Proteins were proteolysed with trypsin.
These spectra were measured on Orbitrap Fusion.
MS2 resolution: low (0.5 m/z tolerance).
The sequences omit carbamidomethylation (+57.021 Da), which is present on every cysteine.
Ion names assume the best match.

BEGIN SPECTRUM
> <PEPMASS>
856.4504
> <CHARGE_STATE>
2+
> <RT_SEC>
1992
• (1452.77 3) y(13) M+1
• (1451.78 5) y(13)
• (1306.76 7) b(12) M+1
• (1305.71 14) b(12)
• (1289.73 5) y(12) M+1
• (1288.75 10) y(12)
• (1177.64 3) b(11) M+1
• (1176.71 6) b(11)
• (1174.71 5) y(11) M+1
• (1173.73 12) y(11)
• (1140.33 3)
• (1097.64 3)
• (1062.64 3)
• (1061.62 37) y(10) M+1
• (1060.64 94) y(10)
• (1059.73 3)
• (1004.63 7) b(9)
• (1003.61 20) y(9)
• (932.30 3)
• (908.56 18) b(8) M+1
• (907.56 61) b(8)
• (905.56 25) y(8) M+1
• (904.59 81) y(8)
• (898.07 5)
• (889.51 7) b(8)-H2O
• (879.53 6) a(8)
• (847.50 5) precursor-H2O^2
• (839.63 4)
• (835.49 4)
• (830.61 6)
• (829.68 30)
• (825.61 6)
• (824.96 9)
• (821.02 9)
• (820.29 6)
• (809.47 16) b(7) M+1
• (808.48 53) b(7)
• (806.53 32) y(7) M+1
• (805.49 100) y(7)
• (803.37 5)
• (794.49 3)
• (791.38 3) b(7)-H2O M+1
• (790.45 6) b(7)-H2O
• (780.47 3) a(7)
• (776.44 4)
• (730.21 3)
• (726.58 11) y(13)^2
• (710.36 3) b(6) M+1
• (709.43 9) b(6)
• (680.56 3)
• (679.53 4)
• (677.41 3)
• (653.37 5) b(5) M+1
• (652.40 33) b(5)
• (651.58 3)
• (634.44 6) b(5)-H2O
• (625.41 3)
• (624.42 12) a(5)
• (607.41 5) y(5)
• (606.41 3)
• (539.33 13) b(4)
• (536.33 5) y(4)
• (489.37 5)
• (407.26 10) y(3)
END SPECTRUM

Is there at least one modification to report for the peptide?
Modifications to report: none.

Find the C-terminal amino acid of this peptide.
K, lysine.

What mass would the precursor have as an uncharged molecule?
Multiplying (m/z − 1.00728) by 2 gives a neutral mass of 1710.886 Da.

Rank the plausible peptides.
FLYDIGVVPTAEPYK (near certain, 99%)

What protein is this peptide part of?
Leucine--tRNA ligase (leuS, A0ABT5UUW2), residues 552 to 566.

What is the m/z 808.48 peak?
The peak at m/z 808.48 comes from b(7), that is, the first 7 residues (FLYDIGV), charge 1+.

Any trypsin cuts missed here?
Zero missed sites.